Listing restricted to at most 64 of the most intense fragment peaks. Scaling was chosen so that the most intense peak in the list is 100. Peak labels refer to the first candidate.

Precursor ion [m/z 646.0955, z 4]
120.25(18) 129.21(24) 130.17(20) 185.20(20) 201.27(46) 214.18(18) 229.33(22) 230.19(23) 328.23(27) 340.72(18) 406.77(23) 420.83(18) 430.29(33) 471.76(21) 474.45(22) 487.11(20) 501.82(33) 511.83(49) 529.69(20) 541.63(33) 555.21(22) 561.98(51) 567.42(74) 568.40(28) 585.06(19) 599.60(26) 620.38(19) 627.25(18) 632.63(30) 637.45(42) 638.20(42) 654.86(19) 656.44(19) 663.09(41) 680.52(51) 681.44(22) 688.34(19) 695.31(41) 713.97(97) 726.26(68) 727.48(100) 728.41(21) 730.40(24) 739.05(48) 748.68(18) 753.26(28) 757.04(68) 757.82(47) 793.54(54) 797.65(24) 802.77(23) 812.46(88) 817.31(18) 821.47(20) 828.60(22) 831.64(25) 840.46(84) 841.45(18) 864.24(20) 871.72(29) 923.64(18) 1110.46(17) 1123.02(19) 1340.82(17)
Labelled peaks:
- y4, 430.29
- y5, 567.42
- y6, 680.52
- y6++, 340.72
- y7, 793.54
- y10++, 561.98
- y12++, 663.09
- y14++, 757.04
- y16++, 871.72
- b3, 328.23
- b6, 656.44
- b7, 727.48
- b8, 840.46
- b8++, 420.83
- b14++, 730.40
- b9-H2O, 923.64
- b12-H2O++, 620.38
- a2, 201.27
- y5 iso1, 568.40
- y6 iso1, 681.44
- b7 iso1, 728.41
- b8 iso1, 841.45
Top hit: DLVRDGAITQSTSDTEVILHLAAR, 99%
Mods: none; Chemical formula: C109H185N33O39; Theoretical neutral mass: 2580.3507 Da; Precursor mass error: +0.8 ppm; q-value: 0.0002; Protein's organism: Methylorubrum extorquens; Precursor neutral mass: 2580.353 Da; Order taken from the database: D1-V3, R4-G6, T9-Q10, S11-T12, S13-D14, T15-V17, L21-R24

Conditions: Species: Methylorubrum extorquens PA1. Sample conditions: strain: PA1; material: bacterial cells. Digestion protease: trypsin. Instrument = Orbitrap Fusion; fragmentation = HCD. Expect fragment mass errors of up to 0.5 m/z.